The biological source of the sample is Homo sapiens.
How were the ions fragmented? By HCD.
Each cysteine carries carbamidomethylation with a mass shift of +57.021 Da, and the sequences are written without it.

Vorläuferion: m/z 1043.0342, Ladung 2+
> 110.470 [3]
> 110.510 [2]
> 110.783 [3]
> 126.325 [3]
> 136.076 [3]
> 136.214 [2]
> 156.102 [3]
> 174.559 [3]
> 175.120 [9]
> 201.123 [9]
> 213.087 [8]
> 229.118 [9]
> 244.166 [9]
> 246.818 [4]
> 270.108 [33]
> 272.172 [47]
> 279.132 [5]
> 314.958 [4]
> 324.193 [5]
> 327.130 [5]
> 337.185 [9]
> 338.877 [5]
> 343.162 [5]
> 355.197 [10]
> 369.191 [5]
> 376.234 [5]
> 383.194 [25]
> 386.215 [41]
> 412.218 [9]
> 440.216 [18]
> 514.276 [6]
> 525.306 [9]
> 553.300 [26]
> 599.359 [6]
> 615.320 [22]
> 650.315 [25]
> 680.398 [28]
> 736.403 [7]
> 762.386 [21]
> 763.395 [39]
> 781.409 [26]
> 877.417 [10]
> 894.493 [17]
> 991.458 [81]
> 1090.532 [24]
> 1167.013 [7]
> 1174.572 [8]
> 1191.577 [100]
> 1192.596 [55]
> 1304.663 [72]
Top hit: EVIGPDGIITVNDFTQNPR - 50%; or EVIGPDGLITVNDFTQNPR - 50%
Measured neutral mass: 2084.054 Da
Fragment matches (first sequence):
1191.577: y10
991.458: y8
1304.663: y11
272.172: y2
386.215: y3
763.395: b8-18
270.108: internal GPD
781.409: b8
383.194: internal IGPD
650.315: b7-18
1090.532: y9
615.320: y5
762.386: y6
894.493: b9
877.417: y7
229.118: b2
201.123: a2
175.120: y1
213.087: internal PD
514.276: y4
327.130: internal GPDG
369.191: y3-17
324.193: b3-18